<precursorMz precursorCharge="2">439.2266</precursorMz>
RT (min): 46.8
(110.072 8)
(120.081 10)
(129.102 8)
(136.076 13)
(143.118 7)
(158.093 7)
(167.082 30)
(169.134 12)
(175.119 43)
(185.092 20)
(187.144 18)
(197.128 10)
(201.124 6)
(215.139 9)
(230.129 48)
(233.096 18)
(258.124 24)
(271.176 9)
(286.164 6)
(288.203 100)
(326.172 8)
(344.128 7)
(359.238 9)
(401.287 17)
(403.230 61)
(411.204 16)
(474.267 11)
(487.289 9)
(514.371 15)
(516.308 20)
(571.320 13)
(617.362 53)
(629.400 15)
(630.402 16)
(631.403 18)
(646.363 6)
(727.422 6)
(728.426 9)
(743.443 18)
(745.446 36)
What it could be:
- EMTIDLR (prob. 99%)
Theoretical neutral mass: 876.4375 Da | Precursor error: +1.3 ppm | Explained intensity: 44% | Backbone bonds with an ion: 4 of 6 | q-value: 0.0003 | Neutral mass: 876.439 Da
Peak labels: y(1) (175.119), y(2) (288.203), y(3) (403.230), y(5) (617.362), y(1)-NH3 (158.093), y(2)-NH3 (271.176), b(3)-H2O (344.128), a(2) (233.096), int(TI-CO) (187.144), int(TI-H2O) (197.128), int(TI) (215.139)
Likely co-fragmented peptide: MNDLLIR, charge 2, m/z 437.74; its peaks: y(3) (401.287), y(4) (514.371), y(5) (629.400), y(6) (743.443)

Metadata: The sample was taken from Moorella thermoacetica ATCC 39073. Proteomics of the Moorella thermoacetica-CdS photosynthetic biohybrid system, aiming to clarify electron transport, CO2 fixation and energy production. The proteins underwent trypsin digestion. Data were collected with HCD fragmentation on Orbitrap Fusion Lumos.